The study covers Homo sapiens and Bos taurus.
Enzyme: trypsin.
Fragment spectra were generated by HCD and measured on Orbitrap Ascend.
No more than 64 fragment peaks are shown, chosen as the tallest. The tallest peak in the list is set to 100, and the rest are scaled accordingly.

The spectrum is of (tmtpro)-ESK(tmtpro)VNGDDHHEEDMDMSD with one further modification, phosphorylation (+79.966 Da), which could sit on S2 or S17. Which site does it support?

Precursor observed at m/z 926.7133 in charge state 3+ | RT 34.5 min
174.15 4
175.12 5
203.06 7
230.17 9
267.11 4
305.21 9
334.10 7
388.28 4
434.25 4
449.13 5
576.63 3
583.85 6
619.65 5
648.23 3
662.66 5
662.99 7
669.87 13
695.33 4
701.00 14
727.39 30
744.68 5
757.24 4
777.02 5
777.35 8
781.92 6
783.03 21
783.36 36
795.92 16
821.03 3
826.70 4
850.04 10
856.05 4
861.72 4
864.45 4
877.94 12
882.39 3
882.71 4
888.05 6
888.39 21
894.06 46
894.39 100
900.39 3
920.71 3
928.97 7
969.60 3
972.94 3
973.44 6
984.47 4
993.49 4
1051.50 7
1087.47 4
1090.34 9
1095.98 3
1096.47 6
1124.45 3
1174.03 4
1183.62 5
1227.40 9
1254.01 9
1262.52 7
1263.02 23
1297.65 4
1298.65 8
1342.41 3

With the modification at S17, the peptide reads (tmtpro)-ESK(tmtpro)VNGDDHHEEDMDMS(ph)D. b(7)++ at 669.87, b(8)++ at 727.39 and b(9)++ at 795.92 can be explained by S17 but not by S2.

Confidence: 0.99
Labelled peaks:
* 434.25 = b(1)
* 583.85 = b(5)++
* 669.87 = b(7)++
* 727.39 = b(8)++
* 795.92 = b(9)++
* 864.45 = b(10)++
* 928.97 = b(11)++
* 993.49 = b(12)++
* 1174.03 = b(15)++
* 203.06 = y(2)-H3PO4
* 334.10 = y(3)-H3PO4
* 449.13 = y(4)-H3PO4
* 1090.34 = y(9)-H3PO4
* 1227.40 = y(10)-H3PO4
* 1342.41 = y(11)-H3PO4
* 984.47 = b(12)-H2O++
* 894.06 = precursor-H3PO4+++
* 920.71 = precursor-H2O+++
* 305.21 = cleaved tag
* 894.39 = precursor-H3PO4+++ isotope